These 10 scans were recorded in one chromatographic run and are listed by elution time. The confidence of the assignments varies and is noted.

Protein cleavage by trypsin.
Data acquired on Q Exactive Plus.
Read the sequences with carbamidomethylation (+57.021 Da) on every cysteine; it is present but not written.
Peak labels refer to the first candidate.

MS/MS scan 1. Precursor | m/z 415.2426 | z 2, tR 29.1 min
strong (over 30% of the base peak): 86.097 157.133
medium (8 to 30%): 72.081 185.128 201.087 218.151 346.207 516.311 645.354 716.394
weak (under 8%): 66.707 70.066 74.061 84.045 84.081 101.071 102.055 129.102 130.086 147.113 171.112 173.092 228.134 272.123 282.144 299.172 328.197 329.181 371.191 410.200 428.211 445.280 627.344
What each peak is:
- 147.11: y1
- 218.15: y2
- 346.21: y3
- 445.28: y4
- 516.31: y5
- 645.35: y6
- 716.39: y7
- 185.13: b2
- 129.10: y1-18
- 130.09: y1-17
- 328.20: y3-18
- 329.18: y3-17
- 627.34: y6-18
- 157.13: a2
- 171.11: internal AV
- 173.09: internal AE-28
- 201.09: internal AE
- 228.13: internal VQ
- 272.12: internal AEA
- 299.17: internal AVQ
- 371.19: internal AEAV
- 428.21: internal EAVQ
- 72.08: V immonium
- 84.05: E-18 immonium
- 84.08: K-17 immonium
- 86.10: L/I immonium
- 101.07: Q immonium
- 102.06: E immonium
Putative peptide: LAEAVQAK
Reliability: 99%
Chemical formula: C36H64N10O12 | Precursor error: +0.2 ppm | Matched intensity: 97% | Protein match: Merozoite surface protein 1 (PBANKA_0831000, A0A509ALB2) | Observed mass: 828.471 Da | Residues whose order the peaks leave open: none

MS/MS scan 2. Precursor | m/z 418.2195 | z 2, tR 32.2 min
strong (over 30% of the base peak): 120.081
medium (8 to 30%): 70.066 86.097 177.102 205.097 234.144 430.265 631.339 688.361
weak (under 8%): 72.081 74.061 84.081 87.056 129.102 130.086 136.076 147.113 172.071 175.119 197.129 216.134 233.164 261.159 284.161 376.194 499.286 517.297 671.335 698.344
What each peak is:
- 147.11: y1
- 234.14: y2
- 430.27: y4
- 517.30: y5
- 631.34: y6
- 688.36: y7
- 205.10: b2
- 129.10: y1-18
- 130.09: y1-17
- 216.13: y2-18
- 499.29: y5-18
- 671.34: y7-17
- 177.10: a2
- 172.07: internal GN
- 197.13: internal PV
- 284.16: internal SPV
- 70.07: P immonium
- 72.08: V immonium
- 84.08: K-17 immonium
- 87.06: N immonium
- 120.08: F immonium
Putative peptide: FGNSPVSK
Reliability: 99%
Chemical formula: C37H58N10O12 | Precursor error: +1.1 ppm | Matched intensity: 89% | Observed mass: 834.424 Da | Residues whose order the peaks leave open: P5-V6

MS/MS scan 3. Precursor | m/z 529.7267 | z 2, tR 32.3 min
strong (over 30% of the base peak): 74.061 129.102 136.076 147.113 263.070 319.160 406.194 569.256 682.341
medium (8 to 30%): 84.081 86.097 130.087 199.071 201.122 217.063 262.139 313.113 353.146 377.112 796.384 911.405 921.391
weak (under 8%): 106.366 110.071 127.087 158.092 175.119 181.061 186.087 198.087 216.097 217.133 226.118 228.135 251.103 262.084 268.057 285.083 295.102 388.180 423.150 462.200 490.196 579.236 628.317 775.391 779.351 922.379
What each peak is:
- 147.11: y1
- 262.14: y2
- 319.16: y3
- 406.19: y4
- 569.26: y5
- 682.34: y6
- 796.38: y7
- 911.41: y8
- 263.07: b2
- 377.11: b3
- 490.20: b4
- 129.10: y1-18
- 130.09: y1-17
- 388.18: y4-18
- 779.35: y7-17
- 199.07: b2-64
- 313.11: b3-64
- 462.20: a4
- 228.14: internal NI
- 251.10: internal YS
- 423.15: internal YSGD
- 84.08: K-17 immonium
- 86.10: L/I immonium
- 136.08: Y immonium
Putative peptide: M(ox)DNIYSGDK
Reliability: 99%
Chemical formula: C43H67N11O18S | Precursor error: +0.2 ppm | Matched intensity: 77% | Observed mass: 1057.439 Da | Residues whose order the peaks leave open: none

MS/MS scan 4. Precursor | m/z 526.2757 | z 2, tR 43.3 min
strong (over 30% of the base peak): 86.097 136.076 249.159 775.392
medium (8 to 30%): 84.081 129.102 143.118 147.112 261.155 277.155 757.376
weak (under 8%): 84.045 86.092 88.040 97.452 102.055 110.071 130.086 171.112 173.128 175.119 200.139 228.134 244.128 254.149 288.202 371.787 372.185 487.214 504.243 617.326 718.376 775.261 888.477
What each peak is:
- 147.11: y1
- 261.16: y2
- 504.24: y4
- 617.33: y5
- 718.38: y6
- 775.39: y7
- 888.48: y8
- 277.16: b2
- 129.10: y1-18
- 130.09: y1-17
- 244.13: y2-17
- 372.19: y3-18
- 487.21: y4-17
- 757.38: y7-18
- 249.16: a2
- 143.12: internal IG-28
- 171.11: internal IG
- 200.14: internal LN-28
- 228.13: internal LN
- 84.05: E-18 immonium
- 84.08: K-17 immonium
- 86.10: L/I immonium
- 102.06: E immonium
- 136.08: Y immonium
Putative peptide: YIGTLNENK
Reliability: 99%
Chemical formula: C46H74N12O16 | Precursor error: +2.2 ppm | Matched intensity: 92% | Protein match: High molecular weight rhoptry protein 3, putative (PBANKA_0416000, A0A509AKT5) | Observed mass: 1050.537 Da | Residues whose order the peaks leave open: N6-E7

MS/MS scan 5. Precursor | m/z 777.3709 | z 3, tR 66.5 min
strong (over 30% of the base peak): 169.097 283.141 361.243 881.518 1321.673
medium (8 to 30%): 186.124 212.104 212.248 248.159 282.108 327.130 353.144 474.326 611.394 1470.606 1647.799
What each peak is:
- 248.16: y2
- 361.24: y3
- 474.33: y4
- 881.52: y8
- 1321.67: y12
- 1647.80: y15
- 282.11: b3-18
- 353.14: b4-18
- 169.10: internal PA
- 212.10: internal NP
- 283.14: internal PAN
- 327.13: internal PDN
Putative peptide: DSPANPTPDNPNNDGNVHILTK
Reliability: 90%
Chemical formula: C97H152N30O37 | Precursor error: -1.1 ppm | Matched intensity: 89% | Protein match: Parasitophorous vacuolar protein 5 (PBANKA_0826700, A0A509AIY5) | Observed mass: 2329.091 Da | Residues whose order the peaks leave open: D1-T7, P8-N10, P11-D14, G15-H18, T21-K22

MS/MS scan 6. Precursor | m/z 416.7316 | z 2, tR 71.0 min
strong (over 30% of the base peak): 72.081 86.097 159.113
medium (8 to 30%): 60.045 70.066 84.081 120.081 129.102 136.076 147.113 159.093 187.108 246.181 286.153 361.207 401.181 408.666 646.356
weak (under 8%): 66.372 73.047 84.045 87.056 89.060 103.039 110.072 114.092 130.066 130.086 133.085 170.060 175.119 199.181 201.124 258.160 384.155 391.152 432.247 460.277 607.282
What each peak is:
- 147.11: y1
- 246.18: y2
- 361.21: y3
- 460.28: y4
- 646.36: y5
- 187.11: b2
- 129.10: y1-18
- 130.09: y1-17
- 60.05: a1
- 159.11: a2
- 258.16: internal VW-28
- 286.15: internal VW
- 401.18: internal WVD
- 72.08: V immonium
- 84.08: K-17 immonium
- 159.09: W immonium
Putative peptide: SVWVDVK
Reliability: 99%
Chemical formula: C39H61N9O11 | Precursor error: -0.5 ppm | Matched intensity: 68% | Protein match: Complement C3 (C3, Q2UVX4) | Observed mass: 831.449 Da | Residues whose order the peaks leave open: S1-V2

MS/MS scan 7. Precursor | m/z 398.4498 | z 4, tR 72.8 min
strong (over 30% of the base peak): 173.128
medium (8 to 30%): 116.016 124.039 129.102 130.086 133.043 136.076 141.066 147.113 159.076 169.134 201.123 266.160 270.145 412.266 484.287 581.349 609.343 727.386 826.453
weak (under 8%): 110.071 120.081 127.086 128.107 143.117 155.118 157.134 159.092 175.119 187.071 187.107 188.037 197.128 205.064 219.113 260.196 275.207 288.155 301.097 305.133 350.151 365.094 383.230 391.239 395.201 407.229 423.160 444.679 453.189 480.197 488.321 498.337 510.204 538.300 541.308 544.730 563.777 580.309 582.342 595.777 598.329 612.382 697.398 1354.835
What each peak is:
- 147.11: y1
- 275.21: y2
- 412.27: y3
- 541.31: y4
- 727.39: y5
- 826.45: y6
- 595.78: y9^2+
- 201.12: b2
- 288.16: b3
- 129.10: y1-18
- 130.09: y1-17
- 563.78: y9-64^2+
- 270.15: b3-18
- 383.23: b4-18
- 173.13: a2
- 205.06: internal GM(ox)
- 266.16: internal HK
- 365.09: internal CGM(ox)
- 395.20: internal EHK
- 453.19: internal WEH
- 110.07: H immonium
- 133.04: C(cam) immonium
- 159.09: W immonium
Putative peptide: SLSLCGM(ox)VWEHKK
Reliability: 99%
Chemical formula: C69H111N19O20S2 | Precursor error: +0.4 ppm | Matched intensity: 59% | Observed mass: 1589.770 Da | Residues whose order the peaks leave open: S1-L2, C5-M7

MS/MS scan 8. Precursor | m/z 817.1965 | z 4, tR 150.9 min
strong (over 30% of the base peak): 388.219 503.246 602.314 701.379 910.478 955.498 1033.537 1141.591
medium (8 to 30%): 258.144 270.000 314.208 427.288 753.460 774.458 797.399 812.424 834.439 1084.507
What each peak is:
- 1141.59: y11
- 834.44: y16^2+
- 955.50: y18^2+
- 1033.54: y20^2+
- 314.21: b3
- 427.29: b4
- 753.46: b8-18
- 258.14: internal LSG
Putative peptide: LVTLLSGSLTSQGVELNADILGTDKINTGAHK
Reliability: 60%
Observed mass: 3264.757 Da
Probably co-isolated: VIHENFGIVEGLMTTVHASTANQLVVDGPSK, 4+, precursor 816.67. Ions: y4 388.22, y5 503.25, y6 602.31, y7 701.38, b8 910.48

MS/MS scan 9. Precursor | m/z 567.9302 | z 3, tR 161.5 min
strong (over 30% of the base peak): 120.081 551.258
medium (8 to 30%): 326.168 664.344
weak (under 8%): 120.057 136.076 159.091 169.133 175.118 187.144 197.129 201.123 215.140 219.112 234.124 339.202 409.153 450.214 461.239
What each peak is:
- 175.12: y1
- 450.21: y4
- 551.26: y5
- 664.34: y6
- 409.15: b3
- 187.14: internal IT-28
- 197.13: internal IT-18
- 215.14: internal IT
- 120.08: F immonium
- 136.08: Y immonium
Putative peptide: MYNFFSTFITSGMR
Reliability: 90%
Chemical formula: C78H112N18O21S2 | Precursor error: -0.2 ppm | Matched intensity: 80% | Observed mass: 1700.769 Da | Residues whose order the peaks leave open: M1-N3, F4-F8, S11-M13

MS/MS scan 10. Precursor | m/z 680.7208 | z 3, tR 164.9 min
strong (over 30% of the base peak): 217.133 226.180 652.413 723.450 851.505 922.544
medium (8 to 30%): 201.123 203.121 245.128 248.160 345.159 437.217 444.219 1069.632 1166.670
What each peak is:
- 652.41: y6
- 723.45: y7
- 851.51: y8
- 922.54: y9
- 1069.63: y10
- 1166.67: y11
- 345.16: b3
- 444.22: b4
- 203.12: a2
- 217.13: internal PF-28
- 245.13: internal PF
Putative peptide: MVNVFLGIPFAQAPLGPLR
Reliability: 90%
Chemical formula: C97H154N24O22S | Precursor error: +0.8 ppm | Matched intensity: 82% | Observed mass: 2039.141 Da | Residues whose order the peaks leave open: M1-N3, F5-I8, P14-R19